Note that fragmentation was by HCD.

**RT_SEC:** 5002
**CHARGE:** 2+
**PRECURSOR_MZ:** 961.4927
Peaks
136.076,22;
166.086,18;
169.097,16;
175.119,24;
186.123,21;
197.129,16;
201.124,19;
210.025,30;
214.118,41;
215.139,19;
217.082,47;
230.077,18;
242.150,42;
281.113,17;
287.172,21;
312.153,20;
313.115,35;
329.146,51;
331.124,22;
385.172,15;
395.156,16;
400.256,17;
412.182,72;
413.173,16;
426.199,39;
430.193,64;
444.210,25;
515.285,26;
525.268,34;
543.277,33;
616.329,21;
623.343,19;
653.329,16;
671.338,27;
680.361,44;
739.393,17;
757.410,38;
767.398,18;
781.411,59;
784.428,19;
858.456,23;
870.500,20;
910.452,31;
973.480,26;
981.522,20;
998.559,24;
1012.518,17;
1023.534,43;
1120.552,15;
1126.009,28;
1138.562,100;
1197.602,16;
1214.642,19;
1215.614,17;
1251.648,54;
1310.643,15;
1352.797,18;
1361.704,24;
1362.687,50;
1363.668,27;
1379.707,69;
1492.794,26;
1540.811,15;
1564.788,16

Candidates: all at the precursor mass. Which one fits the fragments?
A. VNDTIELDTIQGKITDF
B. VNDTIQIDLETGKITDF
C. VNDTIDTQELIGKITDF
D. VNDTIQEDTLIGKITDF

Candidate B, VNDTIQIDLETGKITDF.

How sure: confident
Labelled peaks: {"166.086": "y1", "186.123": "a2", "197.129": "internal TI-H2O", "214.118": "b2", "215.139": "internal TI", "217.082": "internal DT", "230.077": "internal ND", "242.150": "internal IQ", "281.113": "y2", "287.172": "internal TGK", "313.115": "internal NDT-H2O", "329.146": "b3", "331.124": "internal NDT", "400.256": "internal TGKI", "412.182": "b4-H2O", "430.193": "b4", "444.210": "internal NDTI", "515.285": "a5", "525.268": "b5-H2O", "543.277": "b5", "623.343": "y5", "653.329": "b6-H2O", "671.338": "b6", "680.361": "y6", "767.398": "b7-NH3", "781.411": "y7", "784.428": "b7", "910.452": "y8", "1023.534": "y9", "1120.552": "y10-H2O", "1138.562": "y10", "1251.648": "y11", "1361.704": "y12-H2O", "1362.687": "y12-NH3", "1379.707": "y12", "1492.794": "y13", "1540.811": "b14"}